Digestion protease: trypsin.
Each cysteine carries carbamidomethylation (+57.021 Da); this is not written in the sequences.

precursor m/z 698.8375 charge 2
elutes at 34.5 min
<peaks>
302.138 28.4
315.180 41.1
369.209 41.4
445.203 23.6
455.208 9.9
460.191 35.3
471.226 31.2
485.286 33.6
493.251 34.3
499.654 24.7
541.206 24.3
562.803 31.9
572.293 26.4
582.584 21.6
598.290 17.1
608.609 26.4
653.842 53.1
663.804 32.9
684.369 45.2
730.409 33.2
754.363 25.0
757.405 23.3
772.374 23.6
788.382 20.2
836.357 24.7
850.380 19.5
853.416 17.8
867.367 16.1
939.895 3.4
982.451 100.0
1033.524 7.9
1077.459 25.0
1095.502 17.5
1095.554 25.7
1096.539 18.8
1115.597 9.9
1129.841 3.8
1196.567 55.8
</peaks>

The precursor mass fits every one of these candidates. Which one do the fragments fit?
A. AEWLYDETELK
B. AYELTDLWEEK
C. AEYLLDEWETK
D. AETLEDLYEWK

Answer: D

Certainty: firm
Annotated peaks:
mz,ion
302.138,b3
445.203,y3-NH3
754.363,b7-H2O
772.374,b7
853.416,y6
982.451,y7
1095.554,y8
1196.567,y9